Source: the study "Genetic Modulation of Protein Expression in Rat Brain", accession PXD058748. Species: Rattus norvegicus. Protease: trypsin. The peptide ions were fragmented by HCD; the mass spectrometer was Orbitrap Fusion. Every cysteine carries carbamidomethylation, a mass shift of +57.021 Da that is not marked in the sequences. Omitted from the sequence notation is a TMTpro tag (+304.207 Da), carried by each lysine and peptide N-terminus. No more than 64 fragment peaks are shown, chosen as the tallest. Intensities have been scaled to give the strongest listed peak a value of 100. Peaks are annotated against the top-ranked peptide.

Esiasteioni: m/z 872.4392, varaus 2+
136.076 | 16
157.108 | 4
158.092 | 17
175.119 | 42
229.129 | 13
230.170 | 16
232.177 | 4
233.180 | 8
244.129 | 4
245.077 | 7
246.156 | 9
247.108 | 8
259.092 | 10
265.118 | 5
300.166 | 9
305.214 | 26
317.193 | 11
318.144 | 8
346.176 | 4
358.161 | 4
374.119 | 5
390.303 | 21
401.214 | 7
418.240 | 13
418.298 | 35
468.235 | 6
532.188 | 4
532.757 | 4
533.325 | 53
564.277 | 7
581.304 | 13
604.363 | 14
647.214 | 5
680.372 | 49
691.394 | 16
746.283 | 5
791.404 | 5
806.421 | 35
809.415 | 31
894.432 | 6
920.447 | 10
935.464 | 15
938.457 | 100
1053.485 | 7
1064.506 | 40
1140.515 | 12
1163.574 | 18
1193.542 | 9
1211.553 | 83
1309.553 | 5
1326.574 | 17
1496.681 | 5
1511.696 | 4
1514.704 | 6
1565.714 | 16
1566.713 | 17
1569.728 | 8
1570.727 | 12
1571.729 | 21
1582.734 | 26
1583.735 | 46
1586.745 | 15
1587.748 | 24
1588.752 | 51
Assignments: 175.119 (y1+ +R), 246.156 (y2+ +A), 317.193 (y3+ +A), 418.240 (y4+ +T), 581.304 (y5+ +Y), 680.372 (y6+ +V), 809.415 (y7+ +E), 938.457 (y8+ +E), 1053.485 (y9+ +D), 1140.515 (y10+ +S), 1211.553 (y11+ +A), 1326.574 (y12+ +D), 418.298 (b1+ +L), 533.325 (b2+ +D), 604.363 (b3+ +A), 691.394 (b4+ +S), 806.421 (b5+ +D), 935.464 (b6+ +E), 1064.506 (b7+ +E), 1163.574 (b8+ +V), 157.108 (y1-H2O+), 158.092 (y1-NH3+), 229.129 (y2-NH3+), 300.166 (y3-NH3+), 401.214 (y4-NH3+), 564.277 (y5-NH3+), 791.404 (y7-H2O+), 920.447 (y8-H2O+), 1193.542 (y11-H2O+), 1309.553 (y12-NH3+), 390.303 (a1+), 244.129 (internal TAA), 245.077 (internal DE), 247.108 (internal YT-H2O), 259.092 (internal EE), 265.118 (internal YT), 358.161 (internal EEV), 374.119 (internal DEE), 136.076 (imm(Y)), 305.214 (intact tag)
Shortlist:
* LDASDEEVYTAAR (0.99)
Modifications: only the fixed ones | Explained intensity: 72% | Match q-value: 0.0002 | Protein match: Mitochondrial potassium channel ATP-binding subunit (Abcb8, Q5RKI8) | Location: 556-568 | Species: Rattus norvegicus | Residues whose order the peaks leave open: none